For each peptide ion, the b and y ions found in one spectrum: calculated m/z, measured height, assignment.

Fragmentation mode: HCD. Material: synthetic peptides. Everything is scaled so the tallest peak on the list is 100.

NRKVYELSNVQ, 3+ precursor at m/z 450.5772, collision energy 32
147.076, 100 "y1";
246.145, 7 "y2";
249.661, 1 "b4(2+)";
271.151, 5 "b2";
331.193, 1 "b5(2+)";
360.188, 1 "y3";
395.714, 10 "b6(2+)";
399.246, 6 "b3";
452.256, 13 "b7(2+)";
495.772, 10 "b8(2+)";
498.315, 9 "b4";
552.793, 25 "b9(2+)";
602.328, 7 "b10(2+)";
661.378, 8 "b5";
790.421, 18 "b6";
903.505, 5 "b7";
990.537, 4 "b8";
1104.580, 10 "b9"

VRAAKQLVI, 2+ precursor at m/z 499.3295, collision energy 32
132.102, 6 "y1";
231.170, 31 "y2";
256.177, 7 "b2";
263.677, 5 "b5(2+)";
327.214, 4 "b3";
327.706, 29 "b6(2+)";
344.254, 1 "y3";
384.248, 100 "b7(2+)";
398.251, 29 "b4";
433.782, 61 "b8(2+)";
472.313, 1 "y4";
526.346, 58 "b5";
654.405, 48 "b6";
742.482, 2 "y7";
767.489, 43 "b7";
866.557, 5 "b8"

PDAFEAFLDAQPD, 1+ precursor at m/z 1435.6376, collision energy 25
213.087, 1 "b2";
231.098, 2 "y2";
284.124, 4 "b3";
359.156, 1 "y3";
431.193, 7 "b4";
560.235, 20 "b5";
631.272, 32 "b6";
658.304, 2 "y6";
778.341, 41 "b7";
805.373, 3 "y7";
876.410, 1 "y8";
891.425, 35 "b8";
1005.452, 2 "y9";
1006.452, 51 "b9";
1077.489, 38 "b10";
1205.547, 100 "b11";
1302.600, 2 "b12"

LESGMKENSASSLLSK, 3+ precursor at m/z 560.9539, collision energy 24
147.113, 2 "y1";
234.145, 3 "y2";
243.134, 31 "b2";
317.692, 1 "y6(2+)";
330.166, 2 "b3";
347.229, 1 "y3";
353.211, 1 "y7(2+)";
387.187, 1 "b4";
396.727, 1 "y8(2+)";
445.208, 1 "b8(2+)";
460.313, 1 "y4";
488.724, 2 "b9(2+)";
518.228, 1 "b5";
524.242, 1 "b10(2+)";
547.345, 2 "y5";
567.758, 1 "b11(2+)";
582.317, 3 "y11(2+)";
634.377, 10 "y6";
646.323, 1 "b6";
647.837, 2 "y12(2+)";
676.348, 8 "y13(2+)";
705.414, 3 "y7";
719.864, 100 "y14(2+)";
724.359, 1 "b14(2+)";
784.385, 17 "y15(2+)";
792.446, 2 "y8";
889.408, 1 "b8";
906.489, 1 "y9";
976.440, 1 "b9";
1035.532, 1 "y10";
1047.478, 1 "b10"

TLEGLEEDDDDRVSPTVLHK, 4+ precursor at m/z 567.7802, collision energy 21
147.113, 6 "y1";
215.139, 52 "b2";
344.182, 9 "b3";
347.716, 7 "y6(2+)";
391.232, 4 "y7(2+)";
401.203, 5 "b4";
499.583, 3 "y13(3+)";
514.287, 5 "b5";
542.597, 6 "y14(3+)";
576.330, 5 "y10(2+)";
585.611, 12 "y15(3+)";
623.306, 8 "y16(3+)";
633.844, 4 "y11(2+)";
642.313, 26 "y17(3+)";
643.330, 6 "b6";
685.327, 100 "y18(3+)";
691.357, 13 "y12(2+)";
694.425, 7 "y6";
723.022, 5 "y19(3+)";
748.871, 21 "y13(2+)";
813.392, 23 "y14(2+)";
877.913, 15 "y15(2+)";
962.966, 3 "y17(2+)"

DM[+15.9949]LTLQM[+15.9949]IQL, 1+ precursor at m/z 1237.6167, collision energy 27
260.160, 12 "y2";
263.070, 17 "b2";
376.154, 19 "b3";
477.201, 34 "b4";
520.280, 14 "y4";
590.285, 16 "b5";
648.339, 26 "y5";
718.344, 44 "b6";
865.379, 100 "b7";
978.463, 45 "b8";
1106.522, 9 "b9"

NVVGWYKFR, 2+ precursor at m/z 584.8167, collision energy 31
175.119, 6 "y1";
214.119, 55 "b2";
313.187, 12 "b3";
322.187, 6 "y2";
370.208, 3 "b4";
400.216, 5 "y5(2+)";
428.727, 18 "y6(2+)";
450.282, 7 "y3";
478.261, 40 "y7(2+)";
527.795, 5 "y8(2+)";
556.288, 1 "b5";
613.346, 20 "y4";
719.351, 1 "b6";
799.425, 16 "y5";
856.446, 99 "y6";
955.515, 100 "y7";
994.515, 1 "b8"

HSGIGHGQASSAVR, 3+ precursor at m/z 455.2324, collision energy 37
175.119, 58 "y1";
225.098, 35 "b2";
274.187, 5 "y2";
282.120, 6 "b3";
295.146, 39 "b6(2+)";
323.656, 18 "b7(2+)";
345.224, 10 "y3";
387.686, 13 "b8(2+)";
395.204, 5 "b4";
423.204, 6 "b9(2+)";
432.257, 19 "y4";
452.225, 64 "b5";
456.736, 20 "y9(2+)";
485.247, 9 "y10(2+)";
519.289, 52 "y5";
541.789, 2 "y11(2+)";
570.299, 5 "y12(2+)";
589.284, 5 "b6";
590.326, 69 "y6";
613.815, 9 "y13(2+)";
646.306, 5 "b7";
718.384, 26 "y7";
774.364, 2 "b8";
775.406, 100 "y8";
912.465, 7 "y9";
969.486, 11 "y10"